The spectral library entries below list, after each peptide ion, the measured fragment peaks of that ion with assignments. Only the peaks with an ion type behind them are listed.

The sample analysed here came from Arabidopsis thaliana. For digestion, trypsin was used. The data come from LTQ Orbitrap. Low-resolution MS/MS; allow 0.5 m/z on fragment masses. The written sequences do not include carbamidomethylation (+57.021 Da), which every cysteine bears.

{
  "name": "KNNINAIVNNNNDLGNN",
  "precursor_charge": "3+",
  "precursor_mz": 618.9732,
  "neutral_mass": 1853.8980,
  "mz_values": [304.22, 384.75, 417.32, 434.39, 655.40, 719.95, 767.61, 776.49, 796.31, 804.82, 861.94, 867.49, 971.37, 988.30, 1087.36],
  "intensity_values": [0.138, 0.296, 0.133, 0.501, 0.484, 0.289, 0.577, 0.831, 0.162, 0.159, 1.000, 0.150, 0.216, 0.468, 0.334],
  "annotation": ["y(3)", "b(7)++", "y(4)", "b(8)++", "b(6)", "b(13)++", "b(14)-H2O++", "b(14)++", "b(15)-NH3++ or b(15)-H2O++", "b(15)++", "b(16)++", "b(8)", "y(9)-NH3", "y(9)", "y(10)"]
}
Confidence: near certain, 99%